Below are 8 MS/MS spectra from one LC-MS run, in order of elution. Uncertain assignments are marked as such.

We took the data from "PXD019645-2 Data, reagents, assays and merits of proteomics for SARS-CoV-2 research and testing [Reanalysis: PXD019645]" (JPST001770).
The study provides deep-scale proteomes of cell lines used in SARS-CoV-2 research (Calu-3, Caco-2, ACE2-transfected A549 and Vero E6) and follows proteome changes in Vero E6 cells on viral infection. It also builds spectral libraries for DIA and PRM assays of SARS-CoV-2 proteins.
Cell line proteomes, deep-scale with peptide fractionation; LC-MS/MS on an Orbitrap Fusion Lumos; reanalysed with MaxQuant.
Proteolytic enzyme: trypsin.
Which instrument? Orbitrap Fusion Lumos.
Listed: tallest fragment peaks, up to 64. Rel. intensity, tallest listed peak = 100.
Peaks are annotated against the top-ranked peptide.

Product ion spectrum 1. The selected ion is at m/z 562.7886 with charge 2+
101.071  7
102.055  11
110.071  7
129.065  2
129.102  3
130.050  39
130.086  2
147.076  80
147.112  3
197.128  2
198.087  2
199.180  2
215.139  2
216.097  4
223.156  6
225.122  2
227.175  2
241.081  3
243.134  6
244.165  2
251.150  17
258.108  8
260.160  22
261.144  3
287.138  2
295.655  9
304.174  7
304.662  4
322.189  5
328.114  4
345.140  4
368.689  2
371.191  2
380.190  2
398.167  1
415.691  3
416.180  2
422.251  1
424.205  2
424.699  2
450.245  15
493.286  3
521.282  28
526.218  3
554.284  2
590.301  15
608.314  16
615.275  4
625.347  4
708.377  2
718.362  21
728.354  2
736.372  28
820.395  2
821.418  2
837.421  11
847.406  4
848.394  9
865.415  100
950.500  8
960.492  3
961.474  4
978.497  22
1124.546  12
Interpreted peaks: y1 at 147.076, y2 at 260.160, b2 at 251.150, b3 at 322.189, b4 at 450.245, b5 at 521.282, b5++ at 261.144, b6 at 608.314, b6++ at 304.662, b7 at 736.372, b7++ at 368.689, b8 at 865.415, b9 at 978.497, y1-H2O at 129.065, y1-NH3 at 130.050, y2-NH3 at 243.134, y3-H2O at 371.191, b3-H2O at 304.174, b6-H2O at 590.301, b6-H2O++ at 295.655, b7-H2O at 718.362, b8-H2O at 847.406, b8-NH3 at 848.394, b8-H2O++ at 424.205, b8-NH3++ at 424.699, b9-H2O at 960.492, b9-NH3 at 961.474, a2 at 223.156, a4 at 422.251, a5 at 493.286, a7 at 708.377, a8 at 837.421, a9 at 950.500, int. SQ-H2O at 198.087, int. SQ at 216.097, int. QE at 258.108, int. SQE at 345.140, int. ASQE at 416.180, imm Q at 101.071, imm E at 102.055, imm H at 110.071
Candidates, best first:
1) HLAQASQELQ, 99%
Precursor mass error: +0.4 ppm

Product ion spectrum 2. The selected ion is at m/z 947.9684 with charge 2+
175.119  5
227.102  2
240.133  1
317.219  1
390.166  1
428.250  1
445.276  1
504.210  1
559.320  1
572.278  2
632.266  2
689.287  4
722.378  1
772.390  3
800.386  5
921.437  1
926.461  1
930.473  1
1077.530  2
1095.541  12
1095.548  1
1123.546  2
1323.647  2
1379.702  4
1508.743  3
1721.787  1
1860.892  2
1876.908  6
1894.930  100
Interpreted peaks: y1 at 175.119, y6 at 572.278, y8 at 772.390, y11 at 1095.541, y13 at 1379.702, y14 at 1508.743, b7 at 800.386, b10 at 1123.546, b12 at 1323.647, y11-H2O at 1077.530, b3-H2O at 240.133, precursor at 1894.930
Candidates, best first:
1) GTVEEQRPPELSPGAGDR, 90%
Precursor mass error: +2.2 ppm

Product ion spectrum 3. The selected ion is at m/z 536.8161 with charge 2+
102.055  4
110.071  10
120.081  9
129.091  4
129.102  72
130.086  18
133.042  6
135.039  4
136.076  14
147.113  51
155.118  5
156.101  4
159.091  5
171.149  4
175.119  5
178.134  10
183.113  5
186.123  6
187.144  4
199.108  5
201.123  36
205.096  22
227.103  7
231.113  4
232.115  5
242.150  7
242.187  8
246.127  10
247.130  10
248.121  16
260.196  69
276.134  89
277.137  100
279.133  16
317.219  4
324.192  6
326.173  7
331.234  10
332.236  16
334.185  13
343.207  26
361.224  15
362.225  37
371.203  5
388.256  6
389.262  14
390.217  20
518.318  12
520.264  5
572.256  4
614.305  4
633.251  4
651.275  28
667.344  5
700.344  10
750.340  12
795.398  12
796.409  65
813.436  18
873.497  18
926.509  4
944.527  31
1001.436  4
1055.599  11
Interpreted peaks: y1 at 147.113, y2 at 260.196, y7 at 873.497, y8 at 944.527, b6 at 700.344, b7 at 813.436, b8 at 926.509, y1-H2O at 129.102, y1-NH3 at 130.086, y2-H2O at 242.187, b2-NH3 at 183.113, b7-NH3 at 796.409, imm E at 102.055
Candidates, best first:
1) KAEEELLLK, 99%
Precursor mass error: +0.1 ppm

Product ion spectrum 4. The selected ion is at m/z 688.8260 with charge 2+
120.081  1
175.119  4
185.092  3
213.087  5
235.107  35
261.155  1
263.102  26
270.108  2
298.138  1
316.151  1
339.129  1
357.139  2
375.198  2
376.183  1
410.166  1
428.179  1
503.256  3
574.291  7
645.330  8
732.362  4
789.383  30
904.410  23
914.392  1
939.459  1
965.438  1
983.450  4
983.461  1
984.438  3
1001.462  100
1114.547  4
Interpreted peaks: y1 at 175.119, y3 at 375.198, y4 at 503.256, y5 at 574.291, y6 at 645.330, y7 at 732.362, y8 at 789.383, y9 at 904.410, y10 at 1001.462, y11 at 1114.547, b2 at 263.102, b3 at 376.183, y10-H2O at 983.450, b10-H2O at 984.438, a2 at 235.107, int. PD-CO at 185.092, int. PD at 213.087, int. PDG at 270.108, int. PDGS at 357.139, int. PDGSA at 428.179, imm F at 120.081
Candidates, best first:
1) DFLPDGSAAQAER, 99%
Precursor mass error: +0.5 ppm

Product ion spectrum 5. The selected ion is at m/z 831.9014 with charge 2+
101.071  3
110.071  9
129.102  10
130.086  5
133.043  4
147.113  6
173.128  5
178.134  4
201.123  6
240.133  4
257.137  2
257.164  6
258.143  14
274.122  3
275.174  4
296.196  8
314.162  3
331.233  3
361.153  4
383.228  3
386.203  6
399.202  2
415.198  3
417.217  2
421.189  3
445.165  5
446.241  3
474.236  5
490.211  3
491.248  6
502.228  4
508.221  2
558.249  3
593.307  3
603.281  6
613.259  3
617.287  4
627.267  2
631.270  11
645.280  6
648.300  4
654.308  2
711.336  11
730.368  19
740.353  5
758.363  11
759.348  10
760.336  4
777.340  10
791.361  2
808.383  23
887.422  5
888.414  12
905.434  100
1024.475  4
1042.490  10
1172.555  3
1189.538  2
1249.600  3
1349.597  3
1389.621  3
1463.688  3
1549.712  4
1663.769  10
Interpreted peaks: y1 at 147.113, y2 at 275.174, y4 at 491.248, y5 at 654.308, y6 at 711.336, y7 at 808.383, y8 at 905.434, y9 at 1042.490, y11 at 1349.597, y13 at 1549.712, b2 at 201.123, b4 at 474.236, b6 at 758.363, b10 at 1172.555, y1-H2O at 129.102, y1-NH3 at 130.086, y2-NH3 at 258.143, y3-H2O at 386.203, y7-NH3 at 791.361, y8-H2O at 887.422, y8-NH3 at 888.414, y9-H2O at 1024.475, b3-H2O at 296.196, b6-H2O at 740.353, a2 at 173.128, a4 at 446.241, a6 at 730.368, int. LC[+57.0215] at 274.122, int. SLC[+57.0215] at 361.153, int. PPGY at 415.198, int. LC[+57.0215]F at 421.189, int. C[+57.0215]FH at 445.165, int. PPGYS at 502.228, int. SLC[+57.0215]F at 508.221, int. LC[+57.0215]FH at 558.249, int. PPGYSE at 631.270, imm Q at 101.071, imm H at 110.071, imm C(cam) at 133.043
Candidates, best first:
1) LSLC[+57.0215]FHPPGYSEQK, 99%
Precursor mass error: +0.6 ppm

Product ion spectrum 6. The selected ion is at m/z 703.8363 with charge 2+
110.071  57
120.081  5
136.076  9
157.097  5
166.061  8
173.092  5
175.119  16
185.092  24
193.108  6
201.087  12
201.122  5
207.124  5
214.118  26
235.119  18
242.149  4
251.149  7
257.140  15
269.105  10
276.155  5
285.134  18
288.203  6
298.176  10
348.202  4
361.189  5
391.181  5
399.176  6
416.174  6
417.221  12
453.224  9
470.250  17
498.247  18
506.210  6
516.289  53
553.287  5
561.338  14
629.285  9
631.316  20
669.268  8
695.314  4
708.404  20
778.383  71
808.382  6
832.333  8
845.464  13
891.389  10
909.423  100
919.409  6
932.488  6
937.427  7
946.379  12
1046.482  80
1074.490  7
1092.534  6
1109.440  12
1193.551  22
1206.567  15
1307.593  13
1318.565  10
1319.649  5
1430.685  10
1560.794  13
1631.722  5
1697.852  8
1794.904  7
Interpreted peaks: y1 at 175.119, y4 at 417.221, y5 at 516.289, y6 at 631.316, y7 at 778.383, y8 at 909.423, y9 at 1046.482, y10 at 1193.551, y11 at 1307.593, b2 at 214.118, b3 at 361.189, b4 at 498.247, b5 at 629.285, b7 at 891.389, a4 at 470.250, int. VG at 157.097, int. FH-CO at 257.140, int. HM at 269.105, int. FH at 285.134, int. NFH at 399.176, int. FHM at 416.174, imm H at 110.071, imm F at 120.081
Candidates, best first:
1) VNFHMFDVGGQR, 99%
Precursor mass error: +1.4 ppm

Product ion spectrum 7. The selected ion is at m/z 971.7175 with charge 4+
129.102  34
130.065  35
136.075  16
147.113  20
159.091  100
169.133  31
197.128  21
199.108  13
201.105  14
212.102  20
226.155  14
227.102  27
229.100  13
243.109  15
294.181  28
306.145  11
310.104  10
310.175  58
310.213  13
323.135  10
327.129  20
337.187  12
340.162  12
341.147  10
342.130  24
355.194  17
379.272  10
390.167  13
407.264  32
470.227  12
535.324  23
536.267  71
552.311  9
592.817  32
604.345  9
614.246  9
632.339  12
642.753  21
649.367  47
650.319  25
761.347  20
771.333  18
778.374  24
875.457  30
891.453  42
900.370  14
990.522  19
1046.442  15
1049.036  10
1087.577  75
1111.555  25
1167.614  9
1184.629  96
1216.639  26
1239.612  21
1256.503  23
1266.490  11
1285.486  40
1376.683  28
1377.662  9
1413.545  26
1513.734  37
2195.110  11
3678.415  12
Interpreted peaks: y11 at 1111.555, y12 at 1239.612, y13 at 1376.683, y14 at 1513.734, y20 at 2195.110, b3 at 327.129, b3-NH3 at 310.104
Candidates, best first:
1) NDPMMSFAAQPNQGSLVNQNLLHHQHQTQGALGGSR, 60%

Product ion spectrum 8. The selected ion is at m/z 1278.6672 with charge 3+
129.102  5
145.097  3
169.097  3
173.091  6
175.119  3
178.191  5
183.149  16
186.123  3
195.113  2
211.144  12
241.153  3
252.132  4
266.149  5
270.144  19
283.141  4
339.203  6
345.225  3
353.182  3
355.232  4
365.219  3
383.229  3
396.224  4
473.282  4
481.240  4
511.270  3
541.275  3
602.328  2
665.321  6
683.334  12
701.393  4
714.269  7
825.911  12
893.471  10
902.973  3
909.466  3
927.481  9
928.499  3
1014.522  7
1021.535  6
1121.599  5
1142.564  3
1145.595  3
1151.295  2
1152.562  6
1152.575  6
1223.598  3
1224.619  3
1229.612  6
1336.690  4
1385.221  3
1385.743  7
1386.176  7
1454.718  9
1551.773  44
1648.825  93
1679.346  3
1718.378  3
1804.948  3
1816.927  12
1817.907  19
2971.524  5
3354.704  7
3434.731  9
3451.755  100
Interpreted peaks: y1 at 175.119, y3 at 345.225, y4 at 473.282, y5 at 602.328, y6 at 701.393, y8 at 927.481, y9 at 1014.522, y11 at 1229.612, y13 at 1454.718, y14 at 1551.773, y15 at 1648.825, y17 at 1816.927, y25++ at 1336.690, y26++ at 1385.221, y28 at 2971.524, y32 at 3354.704, y33 at 3451.755, b2 at 173.091, b3 at 270.144, b4 at 383.229, y33-NH3 at 3434.731, b3-H2O at 252.132, b4-H2O at 365.219, b14-H2O at 1385.743, a2 at 145.097, a4 at 355.232, int. AP at 169.097, int. PL-CO at 183.149, int. GK at 186.123, int. PP at 195.113, int. PL at 211.144, int. PPA at 266.149, int. PLQ at 339.203, int. PPAS at 353.182, int. PPASQ at 481.240, int. PLQMA at 541.275
Candidates, best first:
1) TAPLPPASQTTPLQMALNGKPAPPPQSQSPEVEQLGR, 99%
Precursor mass error: +0.4 ppm